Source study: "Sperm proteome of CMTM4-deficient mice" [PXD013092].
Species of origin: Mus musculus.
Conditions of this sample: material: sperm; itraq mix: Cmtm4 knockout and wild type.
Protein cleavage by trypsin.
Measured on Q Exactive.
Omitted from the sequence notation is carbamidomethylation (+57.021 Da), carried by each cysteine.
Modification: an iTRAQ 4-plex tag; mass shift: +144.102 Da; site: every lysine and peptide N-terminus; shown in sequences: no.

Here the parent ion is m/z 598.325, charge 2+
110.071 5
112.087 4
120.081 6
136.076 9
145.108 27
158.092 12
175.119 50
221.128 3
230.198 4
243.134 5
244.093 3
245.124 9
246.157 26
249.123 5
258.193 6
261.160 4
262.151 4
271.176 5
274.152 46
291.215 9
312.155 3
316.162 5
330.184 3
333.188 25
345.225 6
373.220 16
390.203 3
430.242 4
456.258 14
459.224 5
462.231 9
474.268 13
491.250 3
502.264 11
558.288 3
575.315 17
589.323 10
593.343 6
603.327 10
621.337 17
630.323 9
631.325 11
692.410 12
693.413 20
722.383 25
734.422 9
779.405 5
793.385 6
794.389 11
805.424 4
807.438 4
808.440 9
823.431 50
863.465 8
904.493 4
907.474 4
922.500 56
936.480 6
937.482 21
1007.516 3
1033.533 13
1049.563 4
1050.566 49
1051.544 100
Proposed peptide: EVTFLEASR (prob. 0.99)
Formula: C50[13C]3H86N13[15N]O17
Calculated mass: 1194.6366 Da
Matched intensity: 59%
Backbone bonds with an ion: 8 of 8
Order not fixed by the main ion series: none
Peak assignments: 922.500 is y8, 175.119 is y1, 823.431 is y7, 274.152 is b1, 145.108 is intact tag, 246.157 is a1, 722.383 is y6, 333.188 is y3, 575.315 is y5, 621.337 is b4, 373.220 is b2, 456.258 is b3-H2O, 474.268 is b3, 158.092 is y1-NH3, 589.323 is p-H2O(2+), 603.327 is b4-H2O, 245.124 is y2-NH3, 734.422 is b5, 462.231 is y4, 863.465 is b6, 345.225 is a2, 120.081 is immonium F, 593.343 is a4, 316.162 is y3-NH3, 249.123 is int. TF, 243.134 is int. LE, 262.151 is y2, 805.424 is y7-H2O, 261.160 is int. FL, 112.087 is immonium R-NH3, 904.493 is y8-H2O, 390.203 is int. FLE, 558.288 is y5-NH3, 491.250 is int. TFLE, 221.128 is int. TF-CO